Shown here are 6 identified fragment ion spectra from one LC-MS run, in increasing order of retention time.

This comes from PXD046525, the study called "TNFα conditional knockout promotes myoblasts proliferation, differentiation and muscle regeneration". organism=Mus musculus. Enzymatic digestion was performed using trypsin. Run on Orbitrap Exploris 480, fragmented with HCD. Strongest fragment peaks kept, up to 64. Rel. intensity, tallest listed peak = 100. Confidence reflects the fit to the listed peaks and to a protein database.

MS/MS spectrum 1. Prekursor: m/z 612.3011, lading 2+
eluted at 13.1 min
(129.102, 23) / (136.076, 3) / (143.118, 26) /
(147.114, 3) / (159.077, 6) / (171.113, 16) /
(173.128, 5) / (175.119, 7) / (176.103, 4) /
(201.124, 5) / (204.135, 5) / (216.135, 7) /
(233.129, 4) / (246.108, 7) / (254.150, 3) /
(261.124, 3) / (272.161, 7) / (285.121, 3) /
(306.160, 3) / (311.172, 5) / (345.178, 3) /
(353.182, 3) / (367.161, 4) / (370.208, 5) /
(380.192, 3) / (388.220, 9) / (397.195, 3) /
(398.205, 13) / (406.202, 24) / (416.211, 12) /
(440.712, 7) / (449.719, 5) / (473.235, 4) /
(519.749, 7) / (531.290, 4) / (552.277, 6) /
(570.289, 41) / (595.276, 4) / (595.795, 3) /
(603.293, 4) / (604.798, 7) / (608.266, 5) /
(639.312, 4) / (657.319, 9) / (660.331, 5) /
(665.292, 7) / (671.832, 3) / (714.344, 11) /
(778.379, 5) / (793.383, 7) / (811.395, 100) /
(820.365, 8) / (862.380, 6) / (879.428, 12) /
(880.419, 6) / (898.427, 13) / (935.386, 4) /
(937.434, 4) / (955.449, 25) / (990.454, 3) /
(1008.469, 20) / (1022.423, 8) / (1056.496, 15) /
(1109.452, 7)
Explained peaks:
ion	m/z
y1 +R	175.119
y2 +M	306.160
y5 +TEE	665.292
y6 +L	778.379
y7 +T	879.428
y8 +E	1008.469
b2 +SK	216.135
b3 +E	345.178
y8-H2O	990.454
parent-H2O 2+	603.293
Peptide call: SKETLTEEMR
Match confidence: 90%
Monoisotopic mass: 1222.5864 Da
Bonds covered: 6 of 9
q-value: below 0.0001
Protein match: Protein phosphatase 1 regulatory subunit 21 (Ppp1r21, Q3TDD9)
Likely interfering peptide: LSSDC[Carbamidomethyl]EDQIR [z=2] - b2 201.124, y4 531.290, y5 660.331, y6 820.365, y7 935.386, y8 1022.423, y9 1109.452

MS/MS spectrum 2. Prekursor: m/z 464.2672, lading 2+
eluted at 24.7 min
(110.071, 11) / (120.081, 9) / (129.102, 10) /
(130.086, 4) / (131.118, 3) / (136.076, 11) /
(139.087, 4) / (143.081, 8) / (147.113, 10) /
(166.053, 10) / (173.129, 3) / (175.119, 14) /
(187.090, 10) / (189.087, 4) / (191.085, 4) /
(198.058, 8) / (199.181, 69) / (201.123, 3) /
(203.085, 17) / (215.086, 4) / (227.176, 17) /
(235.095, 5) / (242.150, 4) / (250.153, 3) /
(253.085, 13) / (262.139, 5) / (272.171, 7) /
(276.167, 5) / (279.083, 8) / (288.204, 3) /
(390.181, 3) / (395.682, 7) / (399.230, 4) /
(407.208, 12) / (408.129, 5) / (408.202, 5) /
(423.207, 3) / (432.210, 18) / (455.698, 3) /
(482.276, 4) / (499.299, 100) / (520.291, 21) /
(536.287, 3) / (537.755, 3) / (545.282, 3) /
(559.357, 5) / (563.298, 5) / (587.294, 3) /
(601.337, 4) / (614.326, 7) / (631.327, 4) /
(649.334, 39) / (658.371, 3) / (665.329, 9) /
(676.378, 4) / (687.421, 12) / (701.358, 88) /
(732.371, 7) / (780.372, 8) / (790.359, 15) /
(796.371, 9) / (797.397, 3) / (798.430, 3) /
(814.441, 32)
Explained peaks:
ion	m/z
y1 +R	175.119
y2 +I	288.204
y4 +PN	499.299
y4 2+	250.153
y5 +D	614.326
y6 +S	701.358
y7 +L	814.441
b2 +IL	227.176
y4-NH3	482.276
a2	199.181
internal LS-CO	173.129
internal LS	201.123
Peptide call: ILSDPNIR
Match confidence: 99%
Monoisotopic mass: 926.5185 Da
Bonds covered: 6 of 7
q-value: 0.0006
Likely interfering peptide: M[Oxidation]MEIMTR [z=2] - y2 276.167, b2 279.083, y3 407.208, b3 408.129, y4 520.291, y5 649.334, y6 780.372

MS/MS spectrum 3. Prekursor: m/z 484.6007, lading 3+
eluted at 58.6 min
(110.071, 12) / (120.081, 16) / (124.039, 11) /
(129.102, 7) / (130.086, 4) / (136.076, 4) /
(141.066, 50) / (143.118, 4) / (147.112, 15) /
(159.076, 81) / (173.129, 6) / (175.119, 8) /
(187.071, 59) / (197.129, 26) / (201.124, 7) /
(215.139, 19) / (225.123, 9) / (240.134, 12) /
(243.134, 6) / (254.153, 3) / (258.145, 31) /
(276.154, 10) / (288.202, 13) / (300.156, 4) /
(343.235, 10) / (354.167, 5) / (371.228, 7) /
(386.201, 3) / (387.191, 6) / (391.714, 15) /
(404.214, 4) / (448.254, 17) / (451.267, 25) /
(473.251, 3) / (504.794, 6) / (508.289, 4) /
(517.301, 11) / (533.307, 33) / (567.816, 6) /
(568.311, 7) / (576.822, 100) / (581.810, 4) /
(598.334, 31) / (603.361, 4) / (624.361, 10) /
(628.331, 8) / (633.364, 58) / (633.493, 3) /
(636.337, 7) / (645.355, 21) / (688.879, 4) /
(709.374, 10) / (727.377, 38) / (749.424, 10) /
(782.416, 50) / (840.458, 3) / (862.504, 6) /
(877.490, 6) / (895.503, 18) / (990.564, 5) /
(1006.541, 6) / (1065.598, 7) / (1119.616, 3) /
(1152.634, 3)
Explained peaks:
ion	m/z
y1 +K	147.112
y2 +E	276.154
y3 +Q	404.214
y4 +L	517.301
y5 +Q	645.355
y6 +H	782.416
y6 2+	391.714
y7 +L	895.503
y7 2+	448.254
y8 2+ +L	504.794
y9 +G	1065.598
y9 2+	533.307
y10 +S	1152.634
y10 2+	576.822
y11 2+ +L	633.364
b2 +GE	187.071
b3 +L	300.156
b4 +S	387.191
y1-H2O	129.102
y1-NH3	130.086
y2-H2O	258.145
y3-H2O	386.201
y5-NH3	628.331
y7-H2O	877.490
y8-H2O	990.564
y10-H2O 2+	567.816
y10-NH3 2+	568.311
y11-H2O 2+	624.361
y12-H2O 2+	688.879
a2	159.076
internal LS-CO	173.129
internal LS	201.124
internal LSGL	371.228
H immonium	110.071
Peptide call: GELSGLLHQLQEK
Match confidence: 99%
Monoisotopic mass: 1450.7780 Da
Bonds covered: 11 of 12
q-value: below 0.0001
Protein match: Kinectin (Ktn1, Q61595)
Likely interfering peptide: ELEFYLR [z=2] - y1 175.119, b2 243.134, y2 288.202, y3 451.267, y4 598.334, y5 727.377, y6 840.458

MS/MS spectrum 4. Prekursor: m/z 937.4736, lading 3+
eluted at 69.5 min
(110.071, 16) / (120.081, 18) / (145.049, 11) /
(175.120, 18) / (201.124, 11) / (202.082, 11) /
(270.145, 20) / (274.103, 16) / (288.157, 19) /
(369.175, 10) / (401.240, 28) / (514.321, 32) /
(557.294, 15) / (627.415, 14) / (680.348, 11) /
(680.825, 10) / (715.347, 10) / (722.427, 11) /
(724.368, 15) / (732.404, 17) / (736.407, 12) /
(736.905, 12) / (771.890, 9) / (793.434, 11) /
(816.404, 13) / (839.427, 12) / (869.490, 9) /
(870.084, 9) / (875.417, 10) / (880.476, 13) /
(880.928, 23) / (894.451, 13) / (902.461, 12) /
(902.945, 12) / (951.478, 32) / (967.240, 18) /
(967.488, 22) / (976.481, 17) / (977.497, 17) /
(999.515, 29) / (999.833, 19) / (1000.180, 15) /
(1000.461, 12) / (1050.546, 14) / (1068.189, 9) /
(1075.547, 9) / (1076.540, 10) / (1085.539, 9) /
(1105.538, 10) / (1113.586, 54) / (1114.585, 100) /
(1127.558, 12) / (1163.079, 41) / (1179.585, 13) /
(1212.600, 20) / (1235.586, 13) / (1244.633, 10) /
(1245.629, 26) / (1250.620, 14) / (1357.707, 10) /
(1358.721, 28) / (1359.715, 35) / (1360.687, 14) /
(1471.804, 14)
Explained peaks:
ion	m/z
y7	894.451
y8 +G	951.478
y9 +V	1050.546
y10 +E	1179.585
y11 +A	1250.620
y20 2+	1127.558
y21 2+ +A	1163.079
y22 2+ +V	1212.600
b3 +GES	274.103
b6 +LVA	557.294
b13 2+	680.825
b16 2+ +SLA	816.404
b17 2+ +E	880.928
b4-H2O	369.175
b14-H2O 2+	715.347
b15-H2O 2+	771.890
H immonium	110.071
F immonium	120.081
Peptide call: GESLVAEEAHSHLSLAEVGTEEFLQK
Match confidence: 90%
Monoisotopic mass: 2809.3770 Da
Bonds covered: 10 of 25
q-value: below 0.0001
Protein match: Obscurin (Obscn, A2AAJ9)

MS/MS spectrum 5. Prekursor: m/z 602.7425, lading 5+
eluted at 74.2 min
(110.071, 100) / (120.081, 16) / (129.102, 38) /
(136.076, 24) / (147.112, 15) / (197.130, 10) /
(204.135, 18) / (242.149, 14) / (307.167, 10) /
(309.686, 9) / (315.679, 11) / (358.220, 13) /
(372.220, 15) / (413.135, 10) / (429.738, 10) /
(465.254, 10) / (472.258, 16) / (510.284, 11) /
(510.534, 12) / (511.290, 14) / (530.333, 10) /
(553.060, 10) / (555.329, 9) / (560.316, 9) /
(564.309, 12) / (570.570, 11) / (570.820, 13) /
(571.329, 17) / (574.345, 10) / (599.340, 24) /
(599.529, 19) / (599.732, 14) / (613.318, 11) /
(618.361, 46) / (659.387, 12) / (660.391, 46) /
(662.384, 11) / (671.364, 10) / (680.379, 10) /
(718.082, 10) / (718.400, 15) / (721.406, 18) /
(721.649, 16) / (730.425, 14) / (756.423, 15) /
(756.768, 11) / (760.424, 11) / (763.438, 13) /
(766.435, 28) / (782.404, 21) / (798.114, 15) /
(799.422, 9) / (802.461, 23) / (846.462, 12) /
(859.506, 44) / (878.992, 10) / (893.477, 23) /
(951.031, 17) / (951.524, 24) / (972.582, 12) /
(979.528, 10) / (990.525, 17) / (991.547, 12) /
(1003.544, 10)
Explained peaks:
ion	m/z
y1 +K	147.112
y2 +G	204.135
y6	618.361
y6 2+	309.686
y9 +GAL	859.506
y10 +L	972.582
y11 2+ +H	555.329
y13 2+ +PL	660.391
y15 2+ +PD	766.435
y15 3+	511.290
y19 2+	991.547
y21 3+ +AV	718.082
y22 3+ +D	756.423
b5 2+	315.679
b6 2+ +I	372.220
b7 2+ +D	429.738
b8 2+ +A	465.254
b10 2+ +VL	571.329
b15 3+	564.309
b17 2+ +PL	951.031
b21 3+	760.424
b22 3+ +L	798.114
y1-H2O	129.102
b5-NH3	613.318
b5-NH3 2+	307.167
b12-H2O 2+	662.384
parent-NH3 5+	599.340
internal QI	242.149
internal PFAVG	472.258
H immonium	110.071
F immonium	120.081
Peptide call: KHVHQIDAVLLSHPDPLHLGALPFAVGK
Match confidence: 99%
Monoisotopic mass: 3008.6712 Da
Bonds covered: 15 of 27
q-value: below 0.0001
Protein match: Cleavage and polyadenylation specificity factor subunit 2 (Cpsf2, O35218)

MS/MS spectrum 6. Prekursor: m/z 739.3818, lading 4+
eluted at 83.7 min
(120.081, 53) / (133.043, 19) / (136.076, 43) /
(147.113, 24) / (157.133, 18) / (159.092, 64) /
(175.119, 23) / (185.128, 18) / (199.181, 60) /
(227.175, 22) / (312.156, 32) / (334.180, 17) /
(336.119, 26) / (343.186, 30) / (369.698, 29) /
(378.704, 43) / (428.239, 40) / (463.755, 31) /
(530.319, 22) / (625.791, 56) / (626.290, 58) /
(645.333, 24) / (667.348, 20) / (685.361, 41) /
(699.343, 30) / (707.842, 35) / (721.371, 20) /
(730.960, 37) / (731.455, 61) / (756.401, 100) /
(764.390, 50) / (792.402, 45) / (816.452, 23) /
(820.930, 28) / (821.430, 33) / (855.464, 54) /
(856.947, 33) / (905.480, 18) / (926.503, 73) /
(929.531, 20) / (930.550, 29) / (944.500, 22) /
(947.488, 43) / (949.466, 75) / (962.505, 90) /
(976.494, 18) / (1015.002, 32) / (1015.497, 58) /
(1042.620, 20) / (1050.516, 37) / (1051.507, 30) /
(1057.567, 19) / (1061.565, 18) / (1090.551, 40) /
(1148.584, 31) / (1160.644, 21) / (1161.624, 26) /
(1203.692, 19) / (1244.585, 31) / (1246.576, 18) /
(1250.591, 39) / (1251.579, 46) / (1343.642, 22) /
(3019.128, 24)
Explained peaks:
ion	m/z
y1 +K	147.113
y8	947.488
y10 +C[Carbamidomethyl]H	1244.585
y11 +V	1343.642
y12 2+ +A	707.842
y13 2+ +L	764.390
y14 2+ +I	820.930
y17 2+ +GEA	949.466
y18 2+ +M	1015.002
y19 2+ +A	1050.516
b6	685.361
b6 2+	343.186
b7 +A	756.401
b7 2+	378.704
b8 +V	855.464
b8 2+	428.239
b9 +A	926.503
b9 2+	463.755
b10 +M	1057.567
y12-NH3 2+	699.343
b2-NH3 2+	120.081
b6-H2O	667.348
b6-H2O 2+	334.180
b7-H2O 2+	369.698
internal AI-CO	157.133
internal AI	185.128
internal IL-CO	199.181
internal IL	227.175
C(cam) immonium	133.043
y14 2+ 13C	821.430
y18 2+ 13C	1015.497
Peptide call: RVDVNTAVAMGEAILAVC[Carbamidomethyl]HPDC[Carbamidomethyl]ITTIK
Match confidence: 90%
Monoisotopic mass: 2953.4824 Da
Bonds covered: 12 of 26
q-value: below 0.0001
Protein match: Microtubule-actin cross-linking factor 1, isoforms 6/7 (Macf1, Q69ZZ9)